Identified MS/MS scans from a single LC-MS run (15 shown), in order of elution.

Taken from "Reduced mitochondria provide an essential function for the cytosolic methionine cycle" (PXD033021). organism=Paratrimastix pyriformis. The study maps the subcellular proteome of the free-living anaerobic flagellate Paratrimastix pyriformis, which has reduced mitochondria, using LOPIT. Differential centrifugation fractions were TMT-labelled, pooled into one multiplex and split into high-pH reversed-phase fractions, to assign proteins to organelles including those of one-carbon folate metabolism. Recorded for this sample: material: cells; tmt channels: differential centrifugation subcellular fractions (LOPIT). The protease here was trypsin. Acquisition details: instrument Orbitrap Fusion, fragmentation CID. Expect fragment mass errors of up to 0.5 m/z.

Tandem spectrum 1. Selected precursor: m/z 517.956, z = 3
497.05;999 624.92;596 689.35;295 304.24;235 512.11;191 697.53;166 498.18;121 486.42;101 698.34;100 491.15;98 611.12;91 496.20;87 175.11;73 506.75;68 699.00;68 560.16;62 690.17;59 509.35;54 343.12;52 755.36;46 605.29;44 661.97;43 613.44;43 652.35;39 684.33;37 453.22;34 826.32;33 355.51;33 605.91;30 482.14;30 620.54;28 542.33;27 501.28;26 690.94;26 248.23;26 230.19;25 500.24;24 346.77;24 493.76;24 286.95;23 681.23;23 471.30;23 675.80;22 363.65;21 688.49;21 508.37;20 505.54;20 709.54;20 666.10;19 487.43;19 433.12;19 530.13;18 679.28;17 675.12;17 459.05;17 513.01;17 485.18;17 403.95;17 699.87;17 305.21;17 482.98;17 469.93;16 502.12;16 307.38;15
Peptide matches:
- (+229.16)-IQAAAAAHREER (high)
Calculated monoisotopic mass: 1550.8480 Da; Cleavages seen: 9 of 11; From protein: Uncharacterized protein (PAPYR_3203, A0ABQ8UN09); Neutral mass: 1550.846 Da
Matched peaks: y1 = 175.11 | y2 = 304.24 | b1 = 343.12 | b2-H2O = 453.22 | b2 = 471.30 | precursor-H2O^3 = 512.11 | b3 = 542.33 | y11^2 = 605.29 | b4 = 613.44 | b10^2 = 624.92 | b5 = 684.33 | b11^2 = 689.35 | b6 = 755.36 | b7 = 826.32

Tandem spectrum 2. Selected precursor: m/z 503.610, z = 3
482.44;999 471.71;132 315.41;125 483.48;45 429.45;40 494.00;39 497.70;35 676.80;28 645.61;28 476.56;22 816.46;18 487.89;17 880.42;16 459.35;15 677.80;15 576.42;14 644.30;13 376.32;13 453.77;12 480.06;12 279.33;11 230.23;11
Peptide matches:
- (+229.16)-RQDVEEM(+15.99)K(+229.16) (fairly high)
Calculated monoisotopic mass: 1507.8070 Da; Cleavages seen: 3 of 7; Neutral mass: 1507.808 Da
Matched peaks: b3^2 = 315.41 | b5^2 = 429.45 | b6^2 = 494.00 | precursor-H2O^3 = 497.70 | y5 = 880.42

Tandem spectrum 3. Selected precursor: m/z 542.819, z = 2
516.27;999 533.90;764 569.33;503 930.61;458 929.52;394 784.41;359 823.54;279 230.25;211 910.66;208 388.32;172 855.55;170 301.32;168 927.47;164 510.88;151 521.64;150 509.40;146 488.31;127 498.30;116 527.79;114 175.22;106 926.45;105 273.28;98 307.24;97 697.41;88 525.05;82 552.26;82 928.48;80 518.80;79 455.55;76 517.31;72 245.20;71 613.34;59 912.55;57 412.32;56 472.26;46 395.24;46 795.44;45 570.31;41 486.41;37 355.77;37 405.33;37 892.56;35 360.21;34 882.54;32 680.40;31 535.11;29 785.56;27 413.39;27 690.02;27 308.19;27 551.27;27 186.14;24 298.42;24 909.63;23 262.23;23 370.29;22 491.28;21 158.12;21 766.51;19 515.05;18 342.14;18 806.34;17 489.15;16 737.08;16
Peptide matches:
- (+229.16)-ASGAPPSIR (fairly high)
- (+229.16)-ASGAPPISR (very low)
Calculated monoisotopic mass: 1083.6239 Da; Cleavages seen: 5 of 8; From protein: E3 ubiquitin-protein ligase (PAPYR_11847, A0ABQ8U4M0); Neutral mass: 1083.623 Da
Matched peaks (top candidate): y1-NH3 = 158.12 | y1 = 175.22 | a1 = 273.28 | b1 = 301.32 | a2 = 360.21 | b2-H2O = 370.29 | b2 = 388.32 | y4 = 472.26 | a4 = 488.31 | b4-H2O = 498.30 | b4 = 516.27 | b4 iso1 = 517.31 | precursor-H2O^2 = 533.90 | y5-H2O = 551.27 | y5-NH3 = 552.26 | y5 = 569.33 | y5 iso1 = 570.31 | b5 = 613.34 | y7-NH3 = 680.40 | y7 = 697.41 | y8-H2O = 766.51 | y8 = 784.41 | y8 iso1 = 785.56 | a8 = 882.54 | b8-H2O = 892.56 | b8 = 910.66

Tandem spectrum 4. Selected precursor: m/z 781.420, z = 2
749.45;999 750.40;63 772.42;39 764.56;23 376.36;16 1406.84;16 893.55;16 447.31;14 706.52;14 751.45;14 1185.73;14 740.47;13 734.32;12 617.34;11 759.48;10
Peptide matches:
- (+229.16)-M(+15.99)YEEFGLAK(+229.16) (fairly high)
Calculated monoisotopic mass: 1560.8264 Da; Cleavages seen: 3 of 8; From protein: Phosphoglucomutase (PAPYR_2084, A0ABQ8UQT0); Neutral mass: 1560.825 Da
Matched peaks: y1 = 376.36 | y2 = 447.31 | y5 = 764.56 | precursor-H2O^2 = 772.42

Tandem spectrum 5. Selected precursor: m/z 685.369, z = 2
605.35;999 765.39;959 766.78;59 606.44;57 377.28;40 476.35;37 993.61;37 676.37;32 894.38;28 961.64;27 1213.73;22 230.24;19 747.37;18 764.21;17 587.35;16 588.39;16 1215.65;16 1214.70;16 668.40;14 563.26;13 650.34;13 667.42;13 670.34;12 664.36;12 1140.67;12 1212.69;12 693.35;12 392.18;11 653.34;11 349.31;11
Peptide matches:
- (+229.16)-FVSSDPVSFR (high)
Calculated monoisotopic mass: 1368.7241 Da; Cleavages seen: 5 of 9; From protein: glutamine--fructose-6-phosphate transaminase (isomerizing) (PAPYR_7216, A0ABQ8UDD4); Neutral mass: 1368.723 Da
Matched peaks: b1 = 377.28 | b2 = 476.35 | y5-H2O = 587.35 | y5 = 605.35 | y5 iso1 = 606.44 | b4 = 650.34 | precursor-H2O^2 = 676.37 | b5-H2O = 747.37 | b5 = 765.39 | y8 = 894.38 | b7 = 961.64 | y9 = 993.61

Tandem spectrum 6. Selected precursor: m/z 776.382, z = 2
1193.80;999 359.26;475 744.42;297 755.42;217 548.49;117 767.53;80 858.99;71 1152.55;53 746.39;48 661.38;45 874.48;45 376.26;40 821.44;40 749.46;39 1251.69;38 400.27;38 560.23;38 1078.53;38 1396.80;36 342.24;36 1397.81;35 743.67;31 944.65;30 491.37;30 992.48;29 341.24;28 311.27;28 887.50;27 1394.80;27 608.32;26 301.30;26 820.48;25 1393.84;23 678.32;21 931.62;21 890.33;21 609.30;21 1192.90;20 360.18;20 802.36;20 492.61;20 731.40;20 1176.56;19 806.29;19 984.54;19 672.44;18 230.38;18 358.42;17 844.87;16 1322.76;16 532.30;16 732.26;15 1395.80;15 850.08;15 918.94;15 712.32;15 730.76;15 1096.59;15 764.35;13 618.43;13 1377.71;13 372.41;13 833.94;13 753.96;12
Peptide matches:
- (+229.16)-AVC(+57.02)WQGFDPSR (high)
Calculated monoisotopic mass: 1550.7503 Da; Cleavages seen: 9 of 10; From protein: WWE domain-containing protein (PAPYR_10033, A0ABQ8UAN2); Neutral mass: 1550.749 Da
Matched peaks: b1 = 301.30 | y5^2 = 311.27 | y3-H2O = 341.24 | y3-NH3 = 342.24 | y3 = 359.26 | y3 iso1 = 360.18 | b2 = 400.27 | a3 = 532.30 | b3 = 560.23 | y6-NH3 = 661.38 | y6 = 678.32 | b4 = 746.39 | precursor-H2O^2 = 767.53 | b5 = 874.48 | b6 = 931.62 | y8 = 992.48 | b7 = 1078.53 | y9 = 1152.55 | b8 = 1193.80 | y10 = 1251.69 | b10 = 1377.71

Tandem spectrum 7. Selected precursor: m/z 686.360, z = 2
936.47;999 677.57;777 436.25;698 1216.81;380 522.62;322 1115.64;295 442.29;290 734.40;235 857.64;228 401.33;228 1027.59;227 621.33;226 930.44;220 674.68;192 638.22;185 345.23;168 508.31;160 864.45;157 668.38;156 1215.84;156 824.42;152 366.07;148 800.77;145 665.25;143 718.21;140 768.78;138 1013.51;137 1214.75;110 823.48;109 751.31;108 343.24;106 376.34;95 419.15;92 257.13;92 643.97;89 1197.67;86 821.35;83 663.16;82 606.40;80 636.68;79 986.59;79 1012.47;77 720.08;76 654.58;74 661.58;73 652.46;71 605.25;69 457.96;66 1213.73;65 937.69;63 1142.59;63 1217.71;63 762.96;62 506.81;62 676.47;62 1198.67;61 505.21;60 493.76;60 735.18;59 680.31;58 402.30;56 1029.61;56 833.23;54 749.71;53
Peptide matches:
- (+229.16)-DYLISDFNR (high)
Calculated monoisotopic mass: 1370.7033 Da; Cleavages seen: 7 of 8; From protein: F-actin-capping protein subunit beta (PAPYR_4330, A0ABQ8UK54); Neutral mass: 1370.705 Da
Matched peaks: b1 = 345.23 | y6^2 = 376.34 | y3-NH3 = 419.15 | y3 = 436.25 | y8-H2O^2 = 505.21 | b2 = 508.31 | b3 = 621.33 | y5 = 638.22 | precursor-H2O^2 = 677.57 | b4 = 734.40 | y6 = 751.31 | b5 = 821.35 | y7 = 864.45 | b6 = 936.47 | y8 = 1027.59 | b8 = 1197.67 | b8 iso1 = 1198.67

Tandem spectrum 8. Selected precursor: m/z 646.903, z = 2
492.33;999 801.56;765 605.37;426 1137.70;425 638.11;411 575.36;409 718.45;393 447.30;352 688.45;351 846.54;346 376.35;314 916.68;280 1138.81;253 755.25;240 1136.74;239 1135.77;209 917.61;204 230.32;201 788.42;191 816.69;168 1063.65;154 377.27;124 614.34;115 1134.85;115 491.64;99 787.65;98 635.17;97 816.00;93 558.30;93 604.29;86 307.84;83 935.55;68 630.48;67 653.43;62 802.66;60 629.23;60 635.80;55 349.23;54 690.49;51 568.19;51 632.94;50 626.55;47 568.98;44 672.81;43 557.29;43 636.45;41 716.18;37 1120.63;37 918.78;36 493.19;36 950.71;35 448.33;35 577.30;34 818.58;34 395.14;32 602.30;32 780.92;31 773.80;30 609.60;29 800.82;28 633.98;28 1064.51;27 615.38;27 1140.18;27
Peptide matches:
- (+229.16)-FDLLQAK(+229.16) (high)
Calculated monoisotopic mass: 1291.7906 Da; Cleavages seen: 6 of 6; From protein: Phospholipase A-2-activating protein (PAPYR_5636, A0ABQ8UKC3); Neutral mass: 1291.791 Da
Matched peaks: a1 = 349.23 | y1 = 376.35 | b1 = 377.27 | y2 = 447.30 | y2 iso1 = 448.33 | b2 = 492.33 | b2 iso1 = 493.19 | y3-H2O = 557.29 | y3-NH3 = 558.30 | y3 = 575.36 | a3 = 577.30 | b3 = 605.37 | precursor-H2O^2 = 638.11 | y4 = 688.45 | a4 = 690.49 | b4 = 718.45 | y5 = 801.56 | y5 iso1 = 802.66 | a5 = 818.58 | b5 = 846.54 | y6 = 916.68

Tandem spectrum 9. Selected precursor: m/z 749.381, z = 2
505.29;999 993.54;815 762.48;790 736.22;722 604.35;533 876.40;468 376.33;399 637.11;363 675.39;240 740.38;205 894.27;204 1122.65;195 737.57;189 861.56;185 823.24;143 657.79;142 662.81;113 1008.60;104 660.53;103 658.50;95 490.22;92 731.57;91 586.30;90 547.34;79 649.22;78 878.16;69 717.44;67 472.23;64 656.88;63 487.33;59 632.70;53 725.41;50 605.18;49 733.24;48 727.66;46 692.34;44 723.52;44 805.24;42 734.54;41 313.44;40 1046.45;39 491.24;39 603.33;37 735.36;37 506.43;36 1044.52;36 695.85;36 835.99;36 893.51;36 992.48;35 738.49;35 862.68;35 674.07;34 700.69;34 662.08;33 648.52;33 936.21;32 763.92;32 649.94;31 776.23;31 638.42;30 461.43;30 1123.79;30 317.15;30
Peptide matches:
- (+42.01)-MNSDFVSAVEK(+229.16) (high)
Calculated monoisotopic mass: 1496.7384 Da; Cleavages seen: 8 of 10; From protein: F-box domain-containing protein (PAPYR_6359, A0ABQ8UJT2); Neutral mass: 1496.747 Da
Matched peaks: y1 = 376.33 | b4-H2O = 472.23 | y2-H2O = 487.33 | b4 = 490.22 | b4 iso1 = 491.24 | y2 = 505.29 | y2 iso1 = 506.43 | y3-H2O = 586.30 | y3 = 604.35 | y3 iso1 = 605.18 | b5 = 637.11 | y4-NH3 = 658.50 | y10^2 = 662.81 | y4 = 675.39 | b6 = 736.22 | precursor-H2O^2 = 740.38 | y5 = 762.48 | b7-H2O = 805.24 | b7 = 823.24 | y6 = 861.56 | y6 iso1 = 862.68 | b8-H2O = 876.40 | b8 = 894.27 | b9 = 993.54 | y7 = 1008.60 | b10 = 1122.65

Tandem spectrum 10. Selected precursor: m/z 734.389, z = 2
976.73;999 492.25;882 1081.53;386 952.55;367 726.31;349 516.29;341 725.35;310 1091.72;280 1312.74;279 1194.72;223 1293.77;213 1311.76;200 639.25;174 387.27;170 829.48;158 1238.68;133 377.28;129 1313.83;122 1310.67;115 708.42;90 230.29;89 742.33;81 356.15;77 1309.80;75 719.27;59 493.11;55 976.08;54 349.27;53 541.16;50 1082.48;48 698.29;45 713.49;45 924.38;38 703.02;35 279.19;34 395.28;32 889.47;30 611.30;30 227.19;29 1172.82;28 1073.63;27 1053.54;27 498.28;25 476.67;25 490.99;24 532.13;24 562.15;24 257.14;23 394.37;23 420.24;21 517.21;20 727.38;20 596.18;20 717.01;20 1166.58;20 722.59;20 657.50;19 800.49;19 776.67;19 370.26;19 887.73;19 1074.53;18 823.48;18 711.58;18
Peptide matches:
- (+229.16)-FDFSPEELVR (high)
Calculated monoisotopic mass: 1466.7608 Da; Cleavages seen: 9 of 9; From protein: adenosine deaminase (PAPYR_4924, A0ABQ8UL16); Neutral mass: 1466.763 Da
Matched peaks: y2-NH3 = 257.14 | a1 = 349.27 | b1 = 377.28 | y3 = 387.27 | b2 = 492.25 | b2 iso1 = 493.11 | y4-H2O = 498.28 | y4 = 516.29 | y4 iso1 = 517.21 | a3 = 611.30 | b3 = 639.25 | a4 = 698.29 | b4-H2O = 708.42 | precursor-H2O^2 = 725.35 | b4 = 726.31 | b4 iso1 = 727.38 | y6 = 742.33 | b5 = 823.48 | y7 = 829.48 | b6 = 952.55 | y8 = 976.73 | a7 = 1053.54 | y9-H2O = 1073.63 | b7 = 1081.53 | b7 iso1 = 1082.48 | y9 = 1091.72 | b8 = 1194.72 | b9 = 1293.77

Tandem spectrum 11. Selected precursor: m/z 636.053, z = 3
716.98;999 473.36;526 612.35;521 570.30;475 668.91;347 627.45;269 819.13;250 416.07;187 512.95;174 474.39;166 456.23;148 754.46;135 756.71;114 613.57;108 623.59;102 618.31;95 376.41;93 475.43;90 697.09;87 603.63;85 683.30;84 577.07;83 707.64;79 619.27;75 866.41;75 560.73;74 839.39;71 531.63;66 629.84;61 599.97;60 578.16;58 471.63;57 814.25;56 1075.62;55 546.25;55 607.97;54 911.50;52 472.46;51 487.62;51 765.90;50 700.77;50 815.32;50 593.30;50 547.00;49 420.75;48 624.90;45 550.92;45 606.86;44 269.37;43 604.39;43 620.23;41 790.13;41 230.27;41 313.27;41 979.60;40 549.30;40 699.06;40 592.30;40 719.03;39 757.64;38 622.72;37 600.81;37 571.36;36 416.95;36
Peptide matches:
- (+229.16)-GAQALGLAIQALPQGIR (fairly high)
Calculated monoisotopic mass: 1905.1363 Da; Cleavages seen: 6 of 16; From protein: Leucine-rich repeat-containing protein 16 (PAPYR_6690, A0ABQ8UJY2); Neutral mass: 1905.137 Da
Matched peaks: b8^2 or y4-NH3 = 456.23 | y4 = 473.36 | y4 iso1 = 474.39 | b9^2 = 512.95 | y5 = 570.30 | y5 iso1 = 571.36 | b10^2 = 577.07 | b11-H2O^2 = 603.63 | b11^2 = 612.35 | b12^2 = 668.91 | y6 = 683.30 | b13^2 = 716.98 | y7 = 754.46 | b8 = 911.50

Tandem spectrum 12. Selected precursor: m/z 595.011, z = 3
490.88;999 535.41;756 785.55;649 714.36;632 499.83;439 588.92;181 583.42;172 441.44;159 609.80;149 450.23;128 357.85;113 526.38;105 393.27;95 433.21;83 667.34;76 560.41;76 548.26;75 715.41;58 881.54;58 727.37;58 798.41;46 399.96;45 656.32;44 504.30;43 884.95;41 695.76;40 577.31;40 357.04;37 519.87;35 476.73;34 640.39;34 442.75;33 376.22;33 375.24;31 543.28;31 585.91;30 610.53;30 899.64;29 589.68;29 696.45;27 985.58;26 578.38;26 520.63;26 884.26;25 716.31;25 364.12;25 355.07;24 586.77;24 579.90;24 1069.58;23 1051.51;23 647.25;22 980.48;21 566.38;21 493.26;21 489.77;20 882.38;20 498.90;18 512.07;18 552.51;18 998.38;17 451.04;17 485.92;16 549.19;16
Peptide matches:
- (+229.16)-LEALAATVAPLEEAR (high)
Calculated monoisotopic mass: 1782.0090 Da; Cleavages seen: 8 of 14; Neutral mass: 1782.011 Da
Matched peaks: y6^2 = 357.85 | y3 = 375.24 | y7^2 = 393.27 | b7-H2O^2 = 441.44 | y8^2 = 442.75 | b7^2 = 450.23 | b8-H2O^2 = 490.88 | y9^2 = 493.26 | b8^2 = 499.83 | y4 = 504.30 | b9-H2O^2 or b3-NH3 = 526.38 | b9^2 = 535.41 | b3 = 543.28 | precursor-H2O^3 = 588.92 | y6 = 714.36 | y6 iso1 = 715.41 | b5 = 727.37 | y7 = 785.55 | b6 = 798.41 | b7 = 899.64 | y9 = 985.58 | b9 = 1069.58

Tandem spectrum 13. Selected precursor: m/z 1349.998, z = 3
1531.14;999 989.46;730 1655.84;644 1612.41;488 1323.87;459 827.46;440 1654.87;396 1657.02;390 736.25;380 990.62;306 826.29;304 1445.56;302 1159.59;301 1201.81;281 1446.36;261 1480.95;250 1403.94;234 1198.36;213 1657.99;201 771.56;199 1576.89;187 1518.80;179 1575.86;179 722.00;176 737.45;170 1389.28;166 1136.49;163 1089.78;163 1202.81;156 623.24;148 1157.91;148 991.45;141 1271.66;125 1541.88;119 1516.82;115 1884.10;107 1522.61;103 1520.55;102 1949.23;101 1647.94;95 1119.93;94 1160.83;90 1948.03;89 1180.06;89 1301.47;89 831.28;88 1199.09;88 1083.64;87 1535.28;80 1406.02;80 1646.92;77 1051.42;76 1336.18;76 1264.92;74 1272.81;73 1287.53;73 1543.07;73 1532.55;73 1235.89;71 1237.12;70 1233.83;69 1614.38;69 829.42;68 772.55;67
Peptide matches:
- (+229.16)-QGHAIPSYAC(+57.02)QVLPEGYSVDAGDMIAVYPLQDTPR (fairly high)
Calculated monoisotopic mass: 4046.9709 Da; Cleavages seen: 15 of 34; From protein: MRH domain-containing protein (PAPYR_9911, A0ABQ8UCW2); Neutral mass: 4046.972 Da
Matched peaks: b4 = 623.24 | b11^2 = 722.00 | b5 = 736.25 | b12^2 = 771.56 | y7 = 826.29 | y8 = 989.46 | y8 iso1 = 990.62 | b17^2 = 1051.42 | b8 = 1083.64 | b9-H2O = 1136.49 | y10 = 1159.59 | b20^2 = 1201.81 | y12 = 1403.94 | b25^2 = 1445.56 | b26^2 = 1480.95 | y13 = 1518.80 | b12 = 1541.88 | b12 iso1 = 1543.07 | y14 = 1575.86 | y14 iso1 = 1576.89 | y15 = 1646.92 | y30-H2O^2 = 1647.94 | b13 = 1654.87 | y18 = 1948.03 | y18 iso1 = 1949.23

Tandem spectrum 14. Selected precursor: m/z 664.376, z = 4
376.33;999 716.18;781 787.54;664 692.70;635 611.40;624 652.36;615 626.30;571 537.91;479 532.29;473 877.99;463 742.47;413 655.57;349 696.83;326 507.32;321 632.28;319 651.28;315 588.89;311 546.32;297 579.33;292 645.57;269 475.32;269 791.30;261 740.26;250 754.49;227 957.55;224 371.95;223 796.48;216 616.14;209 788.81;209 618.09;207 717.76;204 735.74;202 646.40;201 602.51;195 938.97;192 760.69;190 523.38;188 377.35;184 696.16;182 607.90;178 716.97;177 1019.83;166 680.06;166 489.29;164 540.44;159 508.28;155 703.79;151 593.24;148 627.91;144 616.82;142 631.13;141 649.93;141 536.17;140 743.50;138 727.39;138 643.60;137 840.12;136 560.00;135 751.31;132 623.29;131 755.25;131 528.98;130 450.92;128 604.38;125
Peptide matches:
- (+229.16)-SIGSGSAGEVFLGSLYGTPVAVK(+229.16) (high)
Calculated monoisotopic mass: 2653.4733 Da; Cleavages seen: 10 of 22; From protein: 26S proteasome regulatory subunit 6B (PAPYR_3139, A0ABQ8UPX1); Neutral mass: 2653.475 Da
Matched peaks: y1 = 376.33 | y1 iso1 = 377.35 | y7^2 = 450.92 | y2 = 475.32 | y8^2 = 532.29 | y3 = 546.32 | y9^2 = 588.89 | b11^2 = 611.40 | y4 = 645.57 | b13^2 = 696.83 | y5 = 742.47 | y5 iso1 = 743.50 | b15-H2O^2 = 787.54 | b15^2 = 796.48 | b16^2 = 877.99

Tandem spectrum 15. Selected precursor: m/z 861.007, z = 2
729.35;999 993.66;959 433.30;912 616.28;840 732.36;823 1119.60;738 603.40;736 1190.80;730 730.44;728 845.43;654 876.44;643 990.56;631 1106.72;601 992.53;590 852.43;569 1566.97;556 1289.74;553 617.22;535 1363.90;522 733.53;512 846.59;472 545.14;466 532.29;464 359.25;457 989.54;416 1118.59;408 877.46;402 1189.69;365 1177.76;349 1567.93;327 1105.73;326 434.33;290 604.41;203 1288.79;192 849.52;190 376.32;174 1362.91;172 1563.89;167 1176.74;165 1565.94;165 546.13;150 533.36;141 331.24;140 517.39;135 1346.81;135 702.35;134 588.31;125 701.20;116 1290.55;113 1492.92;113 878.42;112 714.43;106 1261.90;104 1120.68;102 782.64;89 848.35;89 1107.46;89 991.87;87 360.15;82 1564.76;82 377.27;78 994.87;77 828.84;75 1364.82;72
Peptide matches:
- (+229.16)-EWALFLEAVGK(+229.16) (high)
Calculated monoisotopic mass: 1719.9965 Da; Cleavages seen: 10 of 10; From protein: Narbonolide/10-deoxymethynolide synthase PikA1 (PAPYR_8948, A0ABQ8U9J5); Neutral mass: 1719.999 Da
Matched peaks: a1 = 331.24 | b1 = 359.25 | b1 iso1 = 360.15 | y1 = 376.32 | y2 = 433.30 | y2 iso1 = 434.33 | a2 = 517.39 | y3 = 532.29 | y3 iso1 = 533.36 | b2 = 545.14 | b2 iso1 = 546.13 | a3 = 588.31 | y4 = 603.40 | y4 iso1 = 604.41 | b3 = 616.28 | y5-H2O = 714.43 | b4 = 729.35 | y5 = 732.36 | y5 iso1 = 733.53 | y6 = 845.43 | b5 = 876.44 | b5 iso1 = 877.46 | b6 = 989.54 | y7 = 992.53 | y8 = 1105.73 | b7 = 1118.59 | y9 = 1176.74 | b8 = 1189.69 | b9 = 1288.79 | y10 = 1362.91